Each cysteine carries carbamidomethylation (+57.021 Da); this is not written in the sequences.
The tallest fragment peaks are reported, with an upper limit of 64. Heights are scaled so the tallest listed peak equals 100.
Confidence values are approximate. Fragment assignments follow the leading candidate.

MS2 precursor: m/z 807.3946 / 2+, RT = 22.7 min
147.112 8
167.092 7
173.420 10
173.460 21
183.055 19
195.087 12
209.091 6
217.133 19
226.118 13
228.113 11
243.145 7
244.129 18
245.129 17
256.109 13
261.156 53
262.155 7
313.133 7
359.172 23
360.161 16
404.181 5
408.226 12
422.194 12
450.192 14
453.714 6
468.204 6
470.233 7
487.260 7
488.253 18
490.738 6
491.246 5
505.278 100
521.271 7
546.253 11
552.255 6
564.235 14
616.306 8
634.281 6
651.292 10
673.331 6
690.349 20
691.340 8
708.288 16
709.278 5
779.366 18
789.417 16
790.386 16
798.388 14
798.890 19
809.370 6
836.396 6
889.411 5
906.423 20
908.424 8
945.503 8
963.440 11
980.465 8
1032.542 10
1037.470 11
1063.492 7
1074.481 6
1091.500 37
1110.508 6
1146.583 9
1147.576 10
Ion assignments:
147.11 → y1 +K
261.16 → y2 +N
408.23 → y3 +F
505.28 → y4 +P
690.35 → y6 +GQ
789.42 → y7 +V
945.50 → y9 +GV
1032.54 → y10 +S
1146.58 → y11 +N
468.20 → b4
243.15 → y2-H2O
244.13 → y2-NH3
487.26 → y4-H2O
488.25 → y4-NH3
616.31 → y5-NH3
673.33 → y6-NH3
256.11 → b2-H2O
313.13 → b3-H2O
450.19 → b4-H2O
564.24 → b5-H2O
708.29 → b7-H2O
709.28 → b7-NH3
404.18 → b8-H2O(2+)
906.42 → b9-H2O
453.71 → b9-H2O(2+)
963.44 → b10-H2O
1091.50 → b11-H2O
546.25 → b11-H2O(2+)
798.39 → prec-H2O(2+)
798.89 → prec-NH3(2+)
167.09 → int(GH-CO)
195.09 → int(GH)
217.13 → int(PF-CO)
226.12 → int(QP)
245.13 → int(PF)
359.17 → int(PFN)
1147.58 → y11 iso1
Call: W(+15.99)AGHNSGVVGQPFNK (moderate) or WAGH(+15.99)NSGVVGQPFNK (very weak)
Localization is not certain.
Measured neutral mass: 1612.775 Da

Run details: Biological source: Fusobacterium nucleatum subsp. nucleatum ATCC 23726. The digesting enzyme was trypsin. Which instrument and fragmentation? Orbitrap Fusion and HCD.